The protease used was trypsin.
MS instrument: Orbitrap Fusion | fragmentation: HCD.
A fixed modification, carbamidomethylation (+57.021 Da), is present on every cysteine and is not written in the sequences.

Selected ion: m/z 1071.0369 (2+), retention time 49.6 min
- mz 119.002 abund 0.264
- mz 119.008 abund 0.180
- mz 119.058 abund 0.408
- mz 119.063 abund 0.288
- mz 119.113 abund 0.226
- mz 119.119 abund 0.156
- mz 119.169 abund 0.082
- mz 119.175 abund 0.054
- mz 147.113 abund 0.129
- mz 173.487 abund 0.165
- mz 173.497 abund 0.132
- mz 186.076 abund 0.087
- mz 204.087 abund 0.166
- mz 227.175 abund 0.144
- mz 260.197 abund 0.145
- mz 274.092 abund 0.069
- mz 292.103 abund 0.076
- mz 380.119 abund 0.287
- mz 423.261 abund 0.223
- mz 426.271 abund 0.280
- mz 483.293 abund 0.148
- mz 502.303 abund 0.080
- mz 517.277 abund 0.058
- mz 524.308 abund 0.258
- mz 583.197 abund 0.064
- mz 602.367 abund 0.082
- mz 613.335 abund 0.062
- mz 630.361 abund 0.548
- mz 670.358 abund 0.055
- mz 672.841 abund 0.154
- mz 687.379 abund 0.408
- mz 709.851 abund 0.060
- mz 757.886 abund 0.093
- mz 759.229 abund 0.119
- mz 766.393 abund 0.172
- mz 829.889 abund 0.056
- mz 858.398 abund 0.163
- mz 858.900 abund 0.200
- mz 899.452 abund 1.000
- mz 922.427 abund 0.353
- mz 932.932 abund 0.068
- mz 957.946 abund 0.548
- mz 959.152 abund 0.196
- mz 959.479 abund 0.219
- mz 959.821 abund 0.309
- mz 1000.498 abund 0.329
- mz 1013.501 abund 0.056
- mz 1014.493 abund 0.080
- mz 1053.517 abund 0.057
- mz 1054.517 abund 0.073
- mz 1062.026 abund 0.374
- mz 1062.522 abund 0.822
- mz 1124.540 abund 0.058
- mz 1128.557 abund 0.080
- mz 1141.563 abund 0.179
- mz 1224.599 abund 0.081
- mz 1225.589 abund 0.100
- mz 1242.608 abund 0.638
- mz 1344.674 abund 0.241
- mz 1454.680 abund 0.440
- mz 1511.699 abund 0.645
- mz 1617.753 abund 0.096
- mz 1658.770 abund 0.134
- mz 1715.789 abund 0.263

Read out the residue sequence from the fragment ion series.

Precursor: m/z 1071.0369; charge: 2+; neutral mass: 2140.059 Da.

Series: y; read from: C-terminus; start: water plus a proton (19.018):
y1 147.113: +128.095 = K
y2 260.197: +113.084 = L/I
y3 423.261: +163.064 = Y
y4 524.308: +101.047 = T
y ion 1000.498: +476.190 = a gap (residues unknown)
y ion 1128.557: +128.059 = Q
y ion 1511.699: +383.142 = a gap (residues unknown)
y ion 1658.770: +147.071 = F
y ion 1715.789: +57.019 = G
Gap from the last y ion to MH+: 425.28 = a gap (residues unknown)

b series, read from the N-terminus, starting from a proton (1.007):
b2 227.175: +226.168 = tentatively L/I + L/I
b4 426.271: +199.096 = a gap that fits A + Q (order open)
b5 483.293: +57.022 = G
b6 630.361: +147.068 = F
b7 687.379: +57.018 = G
b ion 1013.501: +326.122 = tentatively Y + Y
b ion 1141.563: +128.062 = Q
b ion 1242.608: +101.045 = T
b ion 1454.680: +212.072 = a gap that fits D + P (order open)
b ion 1617.753: +163.073 = Y

Partial sequence: [gap 226.168][gap 199.096]GFG[gap 326.122]QT[gap 212.072]YTYLK. L stands for leucine or isoleucine, which have the same mass.

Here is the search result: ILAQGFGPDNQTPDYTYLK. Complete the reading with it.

- IL: calculated 226.168, observed 226.168
- AQ: calculated 199.096, observed 199.096
- PDN: calculated 326.123, observed 326.122
- PD: calculated 212.080, observed 212.072
The whole peptide comes to 2140.048 Da, against 2140.059 measured.

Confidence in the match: 99%
Matched peaks:
y1: 147.113
b2: 227.175
y2: 260.197
y3: 423.261
b4: 426.271
b5: 483.293
y4: 524.308
a6: 602.367
b6-NH3: 613.335
b6: 630.361
b7-NH3: 670.358
b7: 687.379
y14++: 829.889
y15++: 858.398
y15++ isotope: 858.900
y16++: 922.427
y17++: 957.946
y8: 1000.498
b10: 1013.501
y18++: 1014.493
p-H2O++: 1062.026
p-NH3++: 1062.522
b11-NH3: 1124.540
y9: 1128.557
b11: 1141.563
b12-H2O: 1224.599
b12-NH3: 1225.589
b12: 1242.608
b14: 1454.680
y13: 1511.699
b15: 1617.753
y14: 1658.770
y15: 1715.789